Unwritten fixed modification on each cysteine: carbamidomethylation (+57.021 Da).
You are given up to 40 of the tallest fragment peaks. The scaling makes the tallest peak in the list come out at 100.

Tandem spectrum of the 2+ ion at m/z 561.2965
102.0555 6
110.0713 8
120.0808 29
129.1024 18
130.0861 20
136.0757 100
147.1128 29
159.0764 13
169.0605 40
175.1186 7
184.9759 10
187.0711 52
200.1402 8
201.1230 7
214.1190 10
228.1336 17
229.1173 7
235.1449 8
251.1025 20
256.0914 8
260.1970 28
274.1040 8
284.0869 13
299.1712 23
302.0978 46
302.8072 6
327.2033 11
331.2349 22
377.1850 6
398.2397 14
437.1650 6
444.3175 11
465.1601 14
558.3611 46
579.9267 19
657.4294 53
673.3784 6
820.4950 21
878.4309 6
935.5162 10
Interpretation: (fo)-SADYVNLALK
Probability: 0.90
Next best: n/a
PTMs: formylation on the N-terminus
Cleavages seen: 8 of 9
Observed mass: 1120.578 Da
Residues the ladder does not order: S1-A2
Fragment assignments: 147.1128 = y1, 260.1970 = y2, 331.2349 = y3, 444.3175 = y4, 558.3611 = y5, 657.4294 = y6, 820.4950 = y7, 935.5162 = y8, 187.0711 = b2, 302.0978 = b3, 465.1601 = b4, 129.1024 = y1-H2O, 130.0861 = y1-NH3, 169.0605 = b2-H2O, 284.0869 = b3-H2O, 159.0764 = a2, 274.1040 = a3, 437.1650 = a4, 200.1402 = internal NL-CO, 214.1190 = internal VN, 228.1336 = internal NL, 299.1712 = internal NLA, 327.2033 = internal VNL, 377.1850 = internal YVN, 398.2397 = internal VNLA, 136.0757 = imm. Y

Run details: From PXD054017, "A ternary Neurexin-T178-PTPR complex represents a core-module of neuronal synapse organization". The study's record names Mus musculus and Rattus norvegicus. The proteins underwent trypsin digestion.